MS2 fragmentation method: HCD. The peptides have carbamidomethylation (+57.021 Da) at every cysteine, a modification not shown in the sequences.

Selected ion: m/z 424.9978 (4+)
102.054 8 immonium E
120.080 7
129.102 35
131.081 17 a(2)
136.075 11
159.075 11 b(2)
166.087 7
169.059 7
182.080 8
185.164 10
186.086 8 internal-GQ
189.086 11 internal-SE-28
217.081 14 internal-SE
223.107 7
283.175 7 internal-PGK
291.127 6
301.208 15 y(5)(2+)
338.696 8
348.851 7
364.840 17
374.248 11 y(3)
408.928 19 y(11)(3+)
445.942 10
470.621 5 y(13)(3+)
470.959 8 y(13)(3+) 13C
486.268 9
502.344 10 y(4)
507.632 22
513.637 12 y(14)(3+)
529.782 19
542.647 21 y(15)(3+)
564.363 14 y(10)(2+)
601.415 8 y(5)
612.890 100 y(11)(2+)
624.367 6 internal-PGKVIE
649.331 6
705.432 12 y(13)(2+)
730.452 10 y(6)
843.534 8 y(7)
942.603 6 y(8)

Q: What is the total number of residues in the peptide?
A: It contains 16 residues.

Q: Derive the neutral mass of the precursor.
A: The m/z less the proton mass (1.00728), all multiplied by 4, is 1695.962 Da.

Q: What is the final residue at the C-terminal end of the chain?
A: R (arginine).

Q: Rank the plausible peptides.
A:
1. ASEGQPGKVIEVKAKR (confident, 99%)

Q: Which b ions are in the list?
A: b2.

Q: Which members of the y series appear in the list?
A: y3, y4, y5, y6, y7, y8, y10, y11, y13, y14 and y15.